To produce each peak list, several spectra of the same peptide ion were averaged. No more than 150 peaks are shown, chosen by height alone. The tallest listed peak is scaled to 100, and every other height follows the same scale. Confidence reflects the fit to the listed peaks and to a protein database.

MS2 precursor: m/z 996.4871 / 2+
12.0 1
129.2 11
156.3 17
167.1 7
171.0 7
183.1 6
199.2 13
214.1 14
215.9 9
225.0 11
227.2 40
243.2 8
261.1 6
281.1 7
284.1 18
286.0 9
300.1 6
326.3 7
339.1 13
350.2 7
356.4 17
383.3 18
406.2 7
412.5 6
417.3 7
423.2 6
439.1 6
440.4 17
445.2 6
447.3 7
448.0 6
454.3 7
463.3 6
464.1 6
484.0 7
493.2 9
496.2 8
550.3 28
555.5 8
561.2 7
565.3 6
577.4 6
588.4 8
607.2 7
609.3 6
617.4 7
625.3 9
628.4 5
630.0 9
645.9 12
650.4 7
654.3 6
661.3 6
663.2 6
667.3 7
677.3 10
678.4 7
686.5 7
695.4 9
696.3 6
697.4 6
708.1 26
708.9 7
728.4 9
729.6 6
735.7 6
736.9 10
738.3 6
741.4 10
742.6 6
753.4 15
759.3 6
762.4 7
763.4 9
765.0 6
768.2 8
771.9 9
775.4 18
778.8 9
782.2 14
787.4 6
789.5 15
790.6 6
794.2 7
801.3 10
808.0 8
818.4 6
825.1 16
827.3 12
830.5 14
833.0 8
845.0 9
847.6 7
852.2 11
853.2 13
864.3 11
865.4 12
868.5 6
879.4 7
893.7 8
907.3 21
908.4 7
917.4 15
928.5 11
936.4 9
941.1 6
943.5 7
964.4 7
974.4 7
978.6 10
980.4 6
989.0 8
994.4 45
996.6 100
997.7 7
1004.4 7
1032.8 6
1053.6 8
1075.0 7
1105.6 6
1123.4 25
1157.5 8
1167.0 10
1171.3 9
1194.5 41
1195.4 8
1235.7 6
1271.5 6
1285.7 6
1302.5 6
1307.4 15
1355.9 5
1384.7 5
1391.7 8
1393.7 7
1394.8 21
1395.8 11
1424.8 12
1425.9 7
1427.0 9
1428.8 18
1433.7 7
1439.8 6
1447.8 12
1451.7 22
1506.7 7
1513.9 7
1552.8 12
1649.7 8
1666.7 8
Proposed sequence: LLVNTGSLAESTQQSGYSH - 99%
Theoretical neutral mass: 1990.9596 Da
Protein: Protein YhjJ (yhjJ, P37648)
Order not fixed by the main ion series: T12-Q14
Assigned peaks: 994.4 = y9 | 1194.5 = y11 | 227.2 = b2 | 550.3 = y5 | 1123.4 = y10 | 1451.7 = y14 | 907.3 = y8 | 1394.8 = y13 | 156.3 = y1 | 440.4 = b4 | 1307.4 = y12 | 199.2 = a2 | 1424.8 = b14-H2O | 1552.8 = y15 | 1395.8 = y13 M+1 | 243.2 = y2 | 1666.7 = y16 | 1195.4 = y11 M+1 | 667.3 = b7-H2O | 326.3 = b3 | 908.4 = y8 M+1 | 406.2 = y3 | 423.2 = b4-NH3 | 463.3 = y4 | 661.3 = y6-NH3 | 445.2 = y4-H2O

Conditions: The analysed material came from Escherichia coli. The data were collected using HCD fragmentation. The fragment scans are low resolution (about ±0.5 m/z).